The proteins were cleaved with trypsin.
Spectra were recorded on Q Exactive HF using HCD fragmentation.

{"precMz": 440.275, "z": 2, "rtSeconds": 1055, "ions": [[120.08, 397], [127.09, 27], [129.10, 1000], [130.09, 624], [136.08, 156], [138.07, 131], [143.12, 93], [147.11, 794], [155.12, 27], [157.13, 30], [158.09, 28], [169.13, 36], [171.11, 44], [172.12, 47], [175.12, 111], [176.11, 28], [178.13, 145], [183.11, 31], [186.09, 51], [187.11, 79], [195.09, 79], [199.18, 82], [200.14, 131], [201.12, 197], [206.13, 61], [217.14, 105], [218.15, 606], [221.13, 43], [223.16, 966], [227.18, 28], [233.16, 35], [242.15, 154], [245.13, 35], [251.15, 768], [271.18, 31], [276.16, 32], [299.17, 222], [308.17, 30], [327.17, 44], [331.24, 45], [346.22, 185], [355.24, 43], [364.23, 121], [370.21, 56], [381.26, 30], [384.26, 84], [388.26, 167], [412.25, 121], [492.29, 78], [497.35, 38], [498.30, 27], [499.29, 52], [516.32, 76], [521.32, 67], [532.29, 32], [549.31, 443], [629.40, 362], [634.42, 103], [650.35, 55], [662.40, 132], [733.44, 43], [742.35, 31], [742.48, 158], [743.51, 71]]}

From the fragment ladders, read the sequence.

The 2+ precursor at m/z 440.275 corresponds to a neutral mass of 878.535 Da.

In the y series, reading runs from the C-terminus and begins at water plus a proton (19.018):
y1 147.11: +128.09 = K
y2 218.15: +71.04 = A
y3 331.24: +113.09 = L/I
y4 388.26: +57.02 = G
y5 516.32: +128.06 = Q
y6 629.40: +113.08 = L/I
y7 742.48: +113.08 = L/I
From the end of the y ladder to the whole peptide (MH+): 137.06 = H

With a proton (1.007) as the starting point, the b ladder from the N-terminus reads:
b2 251.15: +250.14 = a gap consistent with H + L/I
b3 364.23: +113.08 = L/I
b4 492.29: +128.06 = Q
b5 549.31: +57.02 = G
b6 662.40: +113.09 = L/I
b7 733.44: +71.04 = A
MH+ minus water minus the last b ion: 128.09 = K

The spectrum is assigned to HLLQGIAK, calculated mass 878.534 Da. The mass differences alone cannot distinguish L from I.

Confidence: 99%
Assignments: 147.11 y(1), 218.15 y(2), 331.24 y(3), 388.26 y(4), 516.32 y(5), 629.40 y(6), 742.48 y(7), 251.15 b(2), 364.23 b(3), 492.29 b(4), 549.31 b(5), 662.40 b(6), 733.44 b(7), 129.10 y(1)-18, 130.09 y(1)-17, 200.14 y(2)-18, 201.12 y(2)-17, 499.29 y(5)-17, 346.22 b(3)-18, 532.29 b(5)-17, 223.16 a(2), 521.32 a(5), 143.12 GI-28 internal, 158.09 QG-28 internal, 171.11 GI internal, 186.09 QG internal, 199.18 LL-28 internal, 227.18 LL internal, 242.15 LQ internal, 299.17 LQG internal, 355.24 LLQ internal, 370.21 QGIA internal, 412.25 LLQG internal